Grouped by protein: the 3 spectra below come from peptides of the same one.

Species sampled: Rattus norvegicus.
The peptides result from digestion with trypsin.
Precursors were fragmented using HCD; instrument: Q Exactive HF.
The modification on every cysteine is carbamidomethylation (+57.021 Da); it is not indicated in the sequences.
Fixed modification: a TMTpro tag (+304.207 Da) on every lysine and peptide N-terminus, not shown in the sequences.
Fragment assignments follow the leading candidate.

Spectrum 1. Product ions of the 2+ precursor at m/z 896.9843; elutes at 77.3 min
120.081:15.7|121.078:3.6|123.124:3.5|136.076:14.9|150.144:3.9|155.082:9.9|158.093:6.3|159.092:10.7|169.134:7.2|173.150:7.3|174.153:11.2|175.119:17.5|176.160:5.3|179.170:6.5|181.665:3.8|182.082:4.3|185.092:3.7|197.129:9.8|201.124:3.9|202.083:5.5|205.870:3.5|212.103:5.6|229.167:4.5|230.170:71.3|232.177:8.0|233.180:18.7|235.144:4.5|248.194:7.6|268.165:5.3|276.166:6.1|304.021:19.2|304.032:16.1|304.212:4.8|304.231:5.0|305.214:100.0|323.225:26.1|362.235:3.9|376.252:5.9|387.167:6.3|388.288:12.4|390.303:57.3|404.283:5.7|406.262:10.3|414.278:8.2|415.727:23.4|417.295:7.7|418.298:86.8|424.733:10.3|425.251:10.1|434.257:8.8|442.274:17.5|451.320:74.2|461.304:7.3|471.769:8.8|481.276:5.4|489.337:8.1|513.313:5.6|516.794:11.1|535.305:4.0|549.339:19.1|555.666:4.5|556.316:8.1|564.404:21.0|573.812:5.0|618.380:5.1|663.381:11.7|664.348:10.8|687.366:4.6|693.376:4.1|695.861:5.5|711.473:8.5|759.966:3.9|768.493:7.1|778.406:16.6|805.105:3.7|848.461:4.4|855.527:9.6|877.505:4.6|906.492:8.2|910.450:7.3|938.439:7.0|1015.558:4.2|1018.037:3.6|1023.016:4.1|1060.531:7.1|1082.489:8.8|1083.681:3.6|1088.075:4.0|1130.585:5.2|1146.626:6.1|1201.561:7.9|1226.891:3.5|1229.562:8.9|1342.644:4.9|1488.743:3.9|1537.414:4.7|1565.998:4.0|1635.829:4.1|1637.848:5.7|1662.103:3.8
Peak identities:
Imm-F	120.081
cleaved tag	305.214
a1	390.303
b1	418.298
y1	451.320
b2	549.339
y2	564.404
b3	663.381
y3	711.473
y4	768.493
b4	778.406
y5	855.527
a5	910.450
b5	938.439
y6	1015.558
b7	1082.489
y7	1130.585
a8	1201.561
b8	1229.562
b9	1342.644
First choice: IMNDCSGFIK (99%)

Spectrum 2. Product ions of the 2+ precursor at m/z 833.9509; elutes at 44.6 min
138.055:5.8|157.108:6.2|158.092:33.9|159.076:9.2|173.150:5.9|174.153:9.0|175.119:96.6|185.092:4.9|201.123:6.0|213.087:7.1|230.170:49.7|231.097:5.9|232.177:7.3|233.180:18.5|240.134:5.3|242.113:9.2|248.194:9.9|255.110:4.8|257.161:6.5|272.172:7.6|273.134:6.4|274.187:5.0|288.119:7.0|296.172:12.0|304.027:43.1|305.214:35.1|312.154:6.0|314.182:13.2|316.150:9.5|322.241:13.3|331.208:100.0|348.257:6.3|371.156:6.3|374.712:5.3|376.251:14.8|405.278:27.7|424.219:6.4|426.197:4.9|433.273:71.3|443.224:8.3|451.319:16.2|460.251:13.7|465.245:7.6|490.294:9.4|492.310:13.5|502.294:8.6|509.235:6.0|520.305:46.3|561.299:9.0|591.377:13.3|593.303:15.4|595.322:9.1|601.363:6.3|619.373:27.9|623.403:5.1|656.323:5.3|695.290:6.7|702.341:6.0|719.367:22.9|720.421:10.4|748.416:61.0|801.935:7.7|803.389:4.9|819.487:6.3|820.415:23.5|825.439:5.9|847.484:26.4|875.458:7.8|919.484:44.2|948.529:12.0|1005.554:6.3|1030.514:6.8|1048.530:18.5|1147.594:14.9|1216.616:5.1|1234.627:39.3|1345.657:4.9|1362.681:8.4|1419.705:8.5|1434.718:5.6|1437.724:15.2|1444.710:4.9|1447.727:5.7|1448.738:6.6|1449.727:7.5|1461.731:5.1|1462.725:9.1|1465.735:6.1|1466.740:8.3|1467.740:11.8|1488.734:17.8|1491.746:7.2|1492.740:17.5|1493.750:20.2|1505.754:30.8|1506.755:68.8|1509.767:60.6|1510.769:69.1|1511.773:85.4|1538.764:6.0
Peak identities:
y1-H2O	157.108
y1-NH3	158.092
internal-TG	159.076
y1	175.119
internal-VT	201.123
internal-TE-H2O	213.087
internal-TE	231.097
y2-NH3	257.161
y2	274.187
internal-TEG	288.119
cleaved tag	305.214
y3-NH3	314.182
internal-SVE	316.150
y3	331.208
a1	405.278
b1	433.273
y4-NH3	443.224
y4	460.251
a2	492.310
b2-H2O	502.294
b2	520.305
y5	561.299
a3	591.377
b3-H2O	601.363
b3	619.373
y7-NH3	702.341
y7	719.367
a4	720.421
b4	748.416
y8-NH3	803.389
a5	819.487
y8	820.415
parent-NH3^2	825.439
b5	847.484
y9	919.484
b6	948.529
b7	1005.554
y10-H2O	1030.514
y10	1048.530
y11	1147.594
y12-H2O	1216.616
y12	1234.627
First choice: QSVEVTGTTEGVR (99%)

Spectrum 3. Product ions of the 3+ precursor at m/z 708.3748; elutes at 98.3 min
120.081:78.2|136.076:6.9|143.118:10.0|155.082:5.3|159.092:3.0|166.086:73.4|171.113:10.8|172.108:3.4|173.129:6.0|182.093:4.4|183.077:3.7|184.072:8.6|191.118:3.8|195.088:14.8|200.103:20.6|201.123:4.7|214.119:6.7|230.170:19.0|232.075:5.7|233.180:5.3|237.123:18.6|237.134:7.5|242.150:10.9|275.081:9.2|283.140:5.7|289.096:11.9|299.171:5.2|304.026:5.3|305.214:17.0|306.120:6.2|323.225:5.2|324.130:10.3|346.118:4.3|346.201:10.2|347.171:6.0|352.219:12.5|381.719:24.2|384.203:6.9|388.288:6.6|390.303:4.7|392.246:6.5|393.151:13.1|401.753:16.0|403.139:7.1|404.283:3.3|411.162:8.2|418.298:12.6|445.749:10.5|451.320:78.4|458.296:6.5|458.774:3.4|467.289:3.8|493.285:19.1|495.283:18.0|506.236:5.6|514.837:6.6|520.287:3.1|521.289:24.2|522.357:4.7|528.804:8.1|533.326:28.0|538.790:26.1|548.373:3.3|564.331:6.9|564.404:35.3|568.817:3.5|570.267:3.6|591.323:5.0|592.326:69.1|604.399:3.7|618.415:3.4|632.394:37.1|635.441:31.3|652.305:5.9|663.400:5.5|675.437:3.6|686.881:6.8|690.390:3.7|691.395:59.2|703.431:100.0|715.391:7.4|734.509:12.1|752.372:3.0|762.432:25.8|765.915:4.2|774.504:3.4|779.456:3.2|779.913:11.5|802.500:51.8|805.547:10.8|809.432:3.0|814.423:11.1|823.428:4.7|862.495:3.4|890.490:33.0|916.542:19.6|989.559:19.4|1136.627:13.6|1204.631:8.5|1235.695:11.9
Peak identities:
Imm-F	120.081
y1	166.086
y2	237.123
internal-AVA	242.150
internal-VAQ	299.171
cleaved tag	305.214
internal-HGE-H2O	306.120
internal-HGE	324.130
y3-H2O	347.171
internal-FVH	384.203
b1	392.246
internal-HGES	411.162
b2	521.289
a3	564.331
b3	592.326
a4	663.400
b10^2	686.881
b4	691.395
b11^2	715.391
b5	762.432
b12^2	779.913
b13-H2O^2	814.423
b13^2	823.428
a6	862.495
b6	890.490
b7	989.559
b8	1136.627
b9	1235.695
First choice: SEAVAQVFVHGESLQAF (99%)

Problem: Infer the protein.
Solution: Long-chain-fatty-acid--CoA ligase 1 (Acsl1, P18163).

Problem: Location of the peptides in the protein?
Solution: QSVEVTGTTEGVR (60-72), IMNDCSGFIK (294-303), SEAVAQVFVHGESLQAF (581-597).

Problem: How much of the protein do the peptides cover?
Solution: That is 40 of 699 residues, so 6%.